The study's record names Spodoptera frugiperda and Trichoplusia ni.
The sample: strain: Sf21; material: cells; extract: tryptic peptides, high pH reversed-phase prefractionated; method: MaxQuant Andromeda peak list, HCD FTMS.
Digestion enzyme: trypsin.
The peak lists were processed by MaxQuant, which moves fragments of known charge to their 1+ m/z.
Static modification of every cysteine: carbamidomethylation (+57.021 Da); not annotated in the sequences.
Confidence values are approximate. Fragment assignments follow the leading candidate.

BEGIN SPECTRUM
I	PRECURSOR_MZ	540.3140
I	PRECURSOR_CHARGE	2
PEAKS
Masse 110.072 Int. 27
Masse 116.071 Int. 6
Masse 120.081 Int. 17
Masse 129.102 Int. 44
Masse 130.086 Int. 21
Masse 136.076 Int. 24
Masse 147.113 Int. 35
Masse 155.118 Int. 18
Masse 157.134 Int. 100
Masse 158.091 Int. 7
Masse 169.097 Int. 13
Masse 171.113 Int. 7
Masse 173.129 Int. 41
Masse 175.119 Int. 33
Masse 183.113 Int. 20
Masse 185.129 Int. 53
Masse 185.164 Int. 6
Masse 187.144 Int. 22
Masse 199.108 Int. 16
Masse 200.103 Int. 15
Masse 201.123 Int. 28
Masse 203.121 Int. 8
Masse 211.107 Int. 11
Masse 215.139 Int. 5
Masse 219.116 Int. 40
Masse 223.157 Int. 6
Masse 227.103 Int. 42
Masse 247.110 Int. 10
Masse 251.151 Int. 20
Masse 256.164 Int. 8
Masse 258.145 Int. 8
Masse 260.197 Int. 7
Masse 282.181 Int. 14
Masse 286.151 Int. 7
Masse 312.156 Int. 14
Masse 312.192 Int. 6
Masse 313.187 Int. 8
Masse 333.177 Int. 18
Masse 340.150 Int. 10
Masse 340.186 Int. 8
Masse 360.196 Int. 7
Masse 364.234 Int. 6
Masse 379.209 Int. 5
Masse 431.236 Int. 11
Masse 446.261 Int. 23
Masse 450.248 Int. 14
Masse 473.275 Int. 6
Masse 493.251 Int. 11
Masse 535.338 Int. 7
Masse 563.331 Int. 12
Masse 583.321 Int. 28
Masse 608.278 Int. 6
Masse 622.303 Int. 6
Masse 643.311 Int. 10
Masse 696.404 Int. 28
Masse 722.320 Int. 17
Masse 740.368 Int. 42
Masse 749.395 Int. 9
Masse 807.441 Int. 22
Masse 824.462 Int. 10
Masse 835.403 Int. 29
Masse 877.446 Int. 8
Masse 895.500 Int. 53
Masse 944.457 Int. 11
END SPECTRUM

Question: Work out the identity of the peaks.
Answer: 147.113 -> y1 +K; 333.177 -> y3 +GE; 446.261 -> y4 +L; 583.321 -> y5 +H; 696.404 -> y6 +L; 824.462 -> y7 +Q; 895.500 -> y8 +A; 185.129 -> b2 +AL; 256.164 -> b3 +A; 129.102 -> y1-H2O; 130.086 -> y1-NH3; 258.145 -> y2-H2O; 807.441 -> y7-NH3; 157.134 -> a2; 313.187 -> LAQ internal; 364.234 -> LHL internal; 379.209 -> QLH internal; 450.248 -> AQLH internal; 110.072 -> immonium H

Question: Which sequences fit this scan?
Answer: ALAQLHLGEK
Chance of being right: 99%
Could also be: none close

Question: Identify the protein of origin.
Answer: Protein purity of essence isoform X1 (LOC118262946, A0A9R0DUV4, Spodoptera frugiperda), residues 1908 to 1917 (shared; other genes: 2).

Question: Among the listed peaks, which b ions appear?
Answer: b2 and b3.

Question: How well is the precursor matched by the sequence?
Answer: A theoretical m/z of 540.3140 puts the error at 0.0 ppm.

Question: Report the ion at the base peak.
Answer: The peak at m/z 157.134 belongs to a2, i.e. the first 2 residues (AL), charge 1+, minus CO.